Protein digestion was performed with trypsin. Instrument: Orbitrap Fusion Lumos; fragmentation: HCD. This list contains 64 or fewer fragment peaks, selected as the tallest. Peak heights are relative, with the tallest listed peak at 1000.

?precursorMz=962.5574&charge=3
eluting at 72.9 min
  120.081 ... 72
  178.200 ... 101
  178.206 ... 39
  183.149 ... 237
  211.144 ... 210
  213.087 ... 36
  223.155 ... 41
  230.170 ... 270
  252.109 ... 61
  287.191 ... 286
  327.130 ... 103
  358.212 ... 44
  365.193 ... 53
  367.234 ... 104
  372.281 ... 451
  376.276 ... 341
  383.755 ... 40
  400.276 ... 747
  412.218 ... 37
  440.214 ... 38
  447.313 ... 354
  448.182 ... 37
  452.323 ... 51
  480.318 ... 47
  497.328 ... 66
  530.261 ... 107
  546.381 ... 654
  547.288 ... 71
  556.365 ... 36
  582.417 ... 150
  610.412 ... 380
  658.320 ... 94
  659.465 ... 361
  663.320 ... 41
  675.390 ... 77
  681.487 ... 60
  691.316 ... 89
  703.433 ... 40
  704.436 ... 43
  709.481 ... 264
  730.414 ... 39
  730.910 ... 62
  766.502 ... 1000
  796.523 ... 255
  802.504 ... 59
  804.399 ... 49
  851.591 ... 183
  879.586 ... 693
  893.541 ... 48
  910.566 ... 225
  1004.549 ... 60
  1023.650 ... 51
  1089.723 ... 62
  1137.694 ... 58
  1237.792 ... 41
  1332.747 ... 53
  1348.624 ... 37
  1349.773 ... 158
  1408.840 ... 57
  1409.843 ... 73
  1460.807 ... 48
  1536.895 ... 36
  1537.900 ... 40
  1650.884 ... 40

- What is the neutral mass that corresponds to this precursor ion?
  From (m/z − 1.00728) × 3 we get 2884.650 Da.

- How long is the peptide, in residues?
  Peptide length = 23 residues.

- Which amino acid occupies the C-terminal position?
  Lysine (K)

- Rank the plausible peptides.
  #1 [+229.1629]-GIPIVGIPLFGDQPDNINHIVAK[+229.1629] (prob. 99%)

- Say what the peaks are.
  b6+ (766.502), b2+ (400.276), b7+ (879.586), y3+ (546.381), a2+ (372.281), b4+ (610.412), y4+ (659.465), y2+ (447.313), y1+ (376.276), b1+ (287.191), tag ion (230.170), b5+ (709.481), y5+ (796.523), internal IP-CO (183.149), y6+ (910.566), internal IP (211.144), a7+ (851.591), y10+ (1349.773), a4+ (582.417), internal PLFGD (530.261), internal PIVG (367.234), internal PDN (327.130), internal PLFGDQ (658.320), internal PDNINH (691.316), y10++ (675.390), b12+ isotope (1409.843), Imm-F (120.081), b3+ (497.328), y11-NH3++ (730.910), b9+ (1089.723), internal NH (252.109), a5+ (681.487), y8+ (1137.694), b12+ (1408.840), internal INH (365.193), y10-NH3+ (1332.747), y7+ (1023.650), y6-NH3+ (893.541), y11-NH3+ (1460.807), internal PIVGI (480.318), internal PLF (358.212), b13+ isotope (1537.900), y11-H2O++ (730.414), internal PDNI (440.214), internal FGDQ (448.182), b13+ (1536.895), internal PD (213.087)